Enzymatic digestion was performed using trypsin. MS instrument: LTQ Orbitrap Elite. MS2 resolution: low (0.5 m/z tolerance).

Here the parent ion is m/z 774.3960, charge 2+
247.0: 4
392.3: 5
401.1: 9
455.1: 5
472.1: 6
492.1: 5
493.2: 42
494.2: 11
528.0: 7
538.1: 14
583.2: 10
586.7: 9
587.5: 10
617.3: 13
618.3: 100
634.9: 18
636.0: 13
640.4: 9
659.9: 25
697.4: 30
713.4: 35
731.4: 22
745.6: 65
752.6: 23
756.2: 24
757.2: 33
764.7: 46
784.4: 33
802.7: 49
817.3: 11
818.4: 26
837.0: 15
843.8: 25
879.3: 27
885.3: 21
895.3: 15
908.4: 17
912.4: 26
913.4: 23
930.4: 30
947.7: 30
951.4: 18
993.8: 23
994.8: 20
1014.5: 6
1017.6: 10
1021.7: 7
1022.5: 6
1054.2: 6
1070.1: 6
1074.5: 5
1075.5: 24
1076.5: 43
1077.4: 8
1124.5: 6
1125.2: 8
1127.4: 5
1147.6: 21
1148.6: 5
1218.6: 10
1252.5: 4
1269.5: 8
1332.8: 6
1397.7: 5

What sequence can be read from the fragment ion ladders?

Precursor record: m/z 774.3960 | charge 2+ | neutral mass 1546.777 Da.

y ions in order from the C-terminus, measured from water plus a proton (19.018):
y? 392.3: +373.3 = a gap (residues unknown)
y? 618.3: +226.0 = a gap (could be E + P, or L/I + L/I, in either order)
y? 731.4: +113.1 = L/I
y? 818.4: +87.0 = S
y? 947.7: +129.3 = E
y? 1076.5: +128.8 = E
y? 1147.6: +71.1 = A
y? 1218.6: +71.0 = A
y? 1332.8: +114.2 = N
From: last y ion; to: whole peptide (MH+); difference: 215.0 = a gap (could be K/Q + S, or N + T, in either order)

b series from the N-terminal end, starting value H+ (1.007):
b? 401.1: +400.1 = a gap (residues unknown)
b? 472.1: +71.0 = A
b? 817.3: +345.2 = a gap (residues unknown)
b? 930.4: +113.1 = L/I
b? 1269.5: +339.1 = a gap (residues unknown)
b? 1397.7: +128.2 = K/Q
What remains between the final b ion and the whole peptide (MH+, less water)? 132.1 = a gap (residues unknown)

Joining the ladders at b 1269.5 and y 392.3: 113.0 = L/I

Together the steps give {215.0}NAAEESL{226.0}L(K/Q){132.1}, with each open stretch written as its mass. L is written for L/I.

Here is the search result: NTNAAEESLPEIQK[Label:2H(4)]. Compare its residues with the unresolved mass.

The gap of 215.0 is NT, calculated 215.091.
The gap of 226.0 is PE, calculated 226.095.
The gap of 132.1 is K[Label:2H(4)], calculated 132.120.
Calculated mass 1546.778 Da; observed 1546.777 Da.

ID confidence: 99%
Annotation: 618.3 y5, 1076.5 y9, 713.4 y6-H2O, 947.7 y8, 930.4 b9, 818.4 y7, 912.4 b9-H2O, 731.4 y6, 1147.6 y10, 817.3 b8, 1218.6 y11, 583.2 b6-H2O, 401.1 b4, 1077.4 y9 isotope, 1269.5 b12, 1332.8 y12, 472.1 b5, 1397.7 b13, 1148.6 y10 isotope, 392.3 y3, 455.1 b5-NH3, 1252.5 b12-NH3